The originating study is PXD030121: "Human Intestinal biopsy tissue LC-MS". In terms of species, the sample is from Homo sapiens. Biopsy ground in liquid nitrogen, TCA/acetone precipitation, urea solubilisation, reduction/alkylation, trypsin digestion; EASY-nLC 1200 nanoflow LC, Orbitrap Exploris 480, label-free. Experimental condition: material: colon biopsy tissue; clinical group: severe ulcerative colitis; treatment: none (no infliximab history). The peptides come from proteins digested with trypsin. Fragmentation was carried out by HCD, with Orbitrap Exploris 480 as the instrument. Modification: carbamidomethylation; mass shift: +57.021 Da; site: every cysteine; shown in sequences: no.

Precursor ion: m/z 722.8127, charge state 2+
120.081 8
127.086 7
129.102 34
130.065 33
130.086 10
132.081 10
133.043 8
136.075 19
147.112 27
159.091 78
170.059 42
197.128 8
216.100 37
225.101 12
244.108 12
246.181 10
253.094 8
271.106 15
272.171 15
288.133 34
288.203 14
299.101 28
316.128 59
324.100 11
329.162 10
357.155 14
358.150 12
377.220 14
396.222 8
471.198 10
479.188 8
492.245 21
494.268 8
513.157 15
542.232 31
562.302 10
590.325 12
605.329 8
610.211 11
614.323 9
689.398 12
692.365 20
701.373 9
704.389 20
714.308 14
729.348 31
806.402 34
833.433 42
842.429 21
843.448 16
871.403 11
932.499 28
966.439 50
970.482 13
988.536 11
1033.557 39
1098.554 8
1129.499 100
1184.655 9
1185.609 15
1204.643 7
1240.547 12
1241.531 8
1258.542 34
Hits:
* WEYCNSLDMVK	99%
Modified residues: only the fixed ones
Precursor mass error: -3.8 ppm
Bonds covered: 10 of 10
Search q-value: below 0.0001
Observed mass: 1443.611 Da
What each peak is: y_1 at 147.112, y_2 at 246.181, y_3 at 377.220, y_4 at 492.245, y_5 at 605.329, y_6 at 692.365, y_7 at 806.402, y_8 at 966.439, y_9 at 1129.499, y_10 at 1258.542, b_2 at 316.128, b_3 at 479.188, y_1-H2O at 129.102, y_1-NH3 at 130.086, y_10-H2O at 1240.547, y_10-NH3 at 1241.531, a_2 at 288.133, p-NH3^2 at 714.308, int. YC at 324.100, immonium C(cam) at 133.043, immonium Y at 136.075, immonium W at 159.091